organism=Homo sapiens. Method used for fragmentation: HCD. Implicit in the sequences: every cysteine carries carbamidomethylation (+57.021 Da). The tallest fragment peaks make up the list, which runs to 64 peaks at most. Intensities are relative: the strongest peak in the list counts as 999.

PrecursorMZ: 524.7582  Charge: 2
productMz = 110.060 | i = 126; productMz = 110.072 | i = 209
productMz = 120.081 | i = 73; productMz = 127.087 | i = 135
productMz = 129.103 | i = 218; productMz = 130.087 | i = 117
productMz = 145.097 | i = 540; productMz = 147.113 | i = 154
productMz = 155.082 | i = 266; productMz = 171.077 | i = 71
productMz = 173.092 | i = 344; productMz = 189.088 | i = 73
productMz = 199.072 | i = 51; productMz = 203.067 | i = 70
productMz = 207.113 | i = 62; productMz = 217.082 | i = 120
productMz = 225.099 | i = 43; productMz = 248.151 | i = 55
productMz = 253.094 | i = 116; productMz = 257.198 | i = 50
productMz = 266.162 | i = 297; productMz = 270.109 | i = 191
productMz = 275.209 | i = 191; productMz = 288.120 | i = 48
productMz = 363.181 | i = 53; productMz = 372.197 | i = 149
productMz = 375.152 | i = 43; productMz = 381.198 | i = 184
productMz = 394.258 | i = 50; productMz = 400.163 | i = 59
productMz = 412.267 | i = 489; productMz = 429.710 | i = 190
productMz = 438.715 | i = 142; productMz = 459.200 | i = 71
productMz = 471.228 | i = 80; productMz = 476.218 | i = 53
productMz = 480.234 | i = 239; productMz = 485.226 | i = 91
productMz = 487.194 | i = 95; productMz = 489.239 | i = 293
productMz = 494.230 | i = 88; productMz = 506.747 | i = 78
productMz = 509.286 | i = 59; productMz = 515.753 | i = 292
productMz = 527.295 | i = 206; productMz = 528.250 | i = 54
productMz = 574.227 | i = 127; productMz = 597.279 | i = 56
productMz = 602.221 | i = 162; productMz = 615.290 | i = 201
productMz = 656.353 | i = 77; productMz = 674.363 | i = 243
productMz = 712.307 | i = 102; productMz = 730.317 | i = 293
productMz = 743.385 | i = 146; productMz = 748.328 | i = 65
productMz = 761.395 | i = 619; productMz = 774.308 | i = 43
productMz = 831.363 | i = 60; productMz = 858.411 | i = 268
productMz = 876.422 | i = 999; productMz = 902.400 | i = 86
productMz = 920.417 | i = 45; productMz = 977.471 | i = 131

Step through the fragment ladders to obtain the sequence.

For the precursor at m/z 524.7582 in charge state 2+, the neutral mass is 1047.502 Da.

Stepping through the y ions from the C-terminus, beginning from water plus a proton (19.018):
y1 147.113: +128.095 = K
y2 275.209: +128.096 = K
y3 412.267: +137.058 = H
y4 527.295: +115.028 = D
y5 674.363: +147.068 = F
y6 761.395: +87.032 = S
y7 876.422: +115.027 = D
y8 977.471: +101.049 = T
Subtracting the last y ion from MH+: 71.04 = A

b ladder (N-terminus first), start = proton (1.007):
b2 173.092: +172.085 = possibly A + T
b3 288.120: +115.028 = D
b4 375.152: +87.032 = S
b? 774.308: +399.156 = a stretch that the mass alone does not identify
b? 902.400: +128.092 = K
Difference between MH+ less water and the last b ion: 128.10 = K

The spectrum matches ATDSFDHKK, whose calculated mass is 1047.499 Da.

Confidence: 99%
Assigned peaks:
imm H: 110.072
imm F: 120.081
y1-H2O: 129.103
y1-NH3: 130.087
a2: 145.097
y1: 147.113
b2-H2O: 155.082
b2: 173.092
internal-TD-CO: 189.088
internal-TD-H2O: 199.072
internal-DS: 203.067
internal-TD: 217.082
internal-DH-CO: 225.099
internal-DH: 253.094
y2-H2O: 257.198
internal-HK: 266.162
b3-H2O: 270.109
y2: 275.209
b3: 288.120
y6-H2O^2: 372.197
b4: 375.152
y6^2: 381.198
y3-H2O: 394.258
internal-FDH: 400.163
y3: 412.267
y7-H2O^2: 429.710
y7^2: 438.715
y8-H2O^2: 480.234
internal-SFDH: 487.194
y8^2: 489.239
y4-H2O: 509.286
p-H2O^2: 515.753
y4: 527.295
y5-H2O: 656.353
y5: 674.363
y6-H2O: 743.385
y6: 761.395
b7: 774.308
y7-H2O: 858.411
y7: 876.422
b8: 902.400
y8: 977.471